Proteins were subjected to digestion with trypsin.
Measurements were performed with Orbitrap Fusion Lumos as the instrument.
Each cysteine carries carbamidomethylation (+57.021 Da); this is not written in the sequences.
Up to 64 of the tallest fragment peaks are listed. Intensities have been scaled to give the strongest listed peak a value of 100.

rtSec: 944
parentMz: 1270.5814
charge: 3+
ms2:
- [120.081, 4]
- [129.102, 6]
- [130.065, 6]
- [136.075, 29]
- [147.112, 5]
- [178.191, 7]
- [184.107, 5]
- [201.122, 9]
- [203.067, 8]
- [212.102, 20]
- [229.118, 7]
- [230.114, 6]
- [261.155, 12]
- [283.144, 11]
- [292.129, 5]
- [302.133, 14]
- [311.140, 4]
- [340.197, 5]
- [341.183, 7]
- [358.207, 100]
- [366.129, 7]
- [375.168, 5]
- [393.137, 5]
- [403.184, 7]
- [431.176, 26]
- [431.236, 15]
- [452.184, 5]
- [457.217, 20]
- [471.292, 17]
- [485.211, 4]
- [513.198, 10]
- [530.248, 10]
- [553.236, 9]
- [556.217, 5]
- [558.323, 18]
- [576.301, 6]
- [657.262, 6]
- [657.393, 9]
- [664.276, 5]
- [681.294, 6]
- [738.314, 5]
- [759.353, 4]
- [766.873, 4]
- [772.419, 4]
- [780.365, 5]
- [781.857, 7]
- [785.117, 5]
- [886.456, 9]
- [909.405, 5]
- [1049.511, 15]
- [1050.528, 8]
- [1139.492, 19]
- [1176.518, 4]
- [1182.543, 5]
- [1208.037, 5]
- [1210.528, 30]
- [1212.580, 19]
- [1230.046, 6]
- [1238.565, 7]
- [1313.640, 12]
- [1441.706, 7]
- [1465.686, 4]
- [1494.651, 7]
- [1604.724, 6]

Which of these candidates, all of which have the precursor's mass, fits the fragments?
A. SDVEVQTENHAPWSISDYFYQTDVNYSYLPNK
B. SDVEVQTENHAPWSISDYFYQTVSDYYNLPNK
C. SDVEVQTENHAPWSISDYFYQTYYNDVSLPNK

Option C: SDVEVQTENHAPWSISDYFYQTYYNDVSLPNK.

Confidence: firm, 99%
Fragment ions: 147.112 y(1) +K, 261.155 y(2) +N, 358.207 y(3) +P, 471.292 y(4) +L, 558.323 y(5) +S, 657.393 y(6) +V, 772.419 y(7) +D, 886.456 y(8) +N, 1049.511 y(9) +Y, 1212.580 y(10) +Y, 1313.640 y(11) +T, 1441.706 y(12) +Q, 203.067 b(2) +SD, 302.133 b(3) +V, 431.176 b(4) +E, 530.248 b(5) +V, 759.353 b(7) +QT, 1139.492 b(10) +ENH, 1210.528 b(11) +A, 129.102 y(1)-H2O, 340.197 y(3)-H2O, 341.183 y(3)-NH3, 781.857 b(14)-H2O++, 1176.518 b(20)-NH3++, 403.184 a(4), 184.107 internal PN-CO, 201.122 internal SI, 212.102 internal PN, 229.118 internal VE, 230.114 internal QT, 283.144 internal YF-CO, 292.129 internal YQ, 311.140 internal YF, 366.129 internal SDY, 393.137 internal YND, 452.184 internal ENHA, 513.198 internal SDYF, 120.081 Imm-F, 136.075 Imm-Y